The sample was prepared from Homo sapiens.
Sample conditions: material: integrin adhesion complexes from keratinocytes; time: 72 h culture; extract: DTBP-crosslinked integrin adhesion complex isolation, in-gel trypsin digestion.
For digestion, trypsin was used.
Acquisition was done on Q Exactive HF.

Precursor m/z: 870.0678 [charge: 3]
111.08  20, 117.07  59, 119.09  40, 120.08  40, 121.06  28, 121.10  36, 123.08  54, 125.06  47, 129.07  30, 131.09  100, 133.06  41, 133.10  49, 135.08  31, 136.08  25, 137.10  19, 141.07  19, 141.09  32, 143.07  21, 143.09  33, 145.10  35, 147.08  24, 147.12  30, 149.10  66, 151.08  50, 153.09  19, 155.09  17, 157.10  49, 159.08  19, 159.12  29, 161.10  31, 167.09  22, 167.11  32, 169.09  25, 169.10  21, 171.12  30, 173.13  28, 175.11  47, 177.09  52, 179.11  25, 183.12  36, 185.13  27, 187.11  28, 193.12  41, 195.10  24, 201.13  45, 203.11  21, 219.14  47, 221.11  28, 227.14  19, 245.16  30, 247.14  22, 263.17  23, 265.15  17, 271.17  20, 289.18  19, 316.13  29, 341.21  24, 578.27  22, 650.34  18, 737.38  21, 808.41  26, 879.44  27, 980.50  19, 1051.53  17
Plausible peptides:
* [Acetyl]-LC[Carbamidomethyl]YVALDFEQEM[Oxidation]ATAASSSSLEK (confidence 35%)
Precursor neutral mass: 2607.182 Da
Annotated peaks:
111.08  20 none, 117.07  59 none, 119.09  40 none, 120.08  40 immonium F, 121.06  28 none, 121.10  36 none, 123.08  54 none, 125.06  47 none, 129.07  30 none, 131.09  100 none, 133.06  41 none, 133.10  49 none, 135.08  31 none, 136.08  25 immonium Y, 137.10  19 none, 141.07  19 none, 141.09  32 none, 143.07  21 none, 143.09  33 none, 145.10  35 none, 147.08  24 none, 147.12  30 none, 149.10  66 none, 151.08  50 none, 153.09  19 none, 155.09  17 none, 157.10  49 none, 159.08  19 none, 159.12  29 none, 161.10  31 none, 167.09  22 none, 167.11  32 none, 169.09  25 none, 169.10  21 none, 171.12  30 none, 173.13  28 none, 175.11  47 none, 177.09  52 none, 179.11  25 none, 183.12  36 none, 185.13  27 none, 187.11  28 none, 193.12  41 none, 195.10  24 none, 201.13  45 none, 203.11  21 none, 219.14  47 none, 221.11  28 none, 227.14  19 none, 245.16  30 none, 247.14  22 none, 263.17  23 none, 265.15  17 none, 271.17  20 none, 289.18  19 none, 316.13  29 b2, 341.21  24 none, 578.27  22 b4, 650.34  18 y6, 737.38  21 y7, 808.41  26 y8, 879.44  27 y9, 980.50  19 y10, 1051.53  17 y11